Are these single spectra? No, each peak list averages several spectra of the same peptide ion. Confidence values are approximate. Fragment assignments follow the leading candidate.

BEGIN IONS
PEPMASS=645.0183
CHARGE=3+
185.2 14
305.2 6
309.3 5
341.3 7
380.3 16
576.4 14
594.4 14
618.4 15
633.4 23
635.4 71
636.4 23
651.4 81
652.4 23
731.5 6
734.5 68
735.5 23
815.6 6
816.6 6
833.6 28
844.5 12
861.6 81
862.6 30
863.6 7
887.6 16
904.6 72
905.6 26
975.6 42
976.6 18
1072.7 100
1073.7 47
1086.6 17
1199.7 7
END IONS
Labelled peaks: 635.4: y5 | 734.5: y6 | 904.6: y8 | 975.6: y9 | 1072.7: y10 | 380.3: b3 | 594.4: b5 | 651.4: b6 | 861.6: b8 | 1086.6: b11 | 1199.7: b12 | 305.2: y2-17 | 618.4: y5-17 | 309.3: y5-18^2 | 887.6: y8-17 | 576.4: b5-18 | 633.4: b6-18 | 731.5: b7-17 | 844.5: b8-17 | 833.6: a8 | 636.4: y5 isotope | 652.4: b6 isotope | 735.5: y6 isotope | 862.6: b8 isotope | 905.6: y8 isotope | 976.6: y9 isotope | 1073.7: y10 isotope
Match: HNQLTGPIPAGLVQGQFR
Certainty: very strong
Calculated mass: 1932.0330 Da
Cleavages seen: 9 of 17
Order not fixed by the main ion series: H1-Q3, L4-T5, P7-I8, Q14-R18

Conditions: The material is from Zea mays. Ions fragmented via HCD. Fragment tolerance: 0.5 m/z.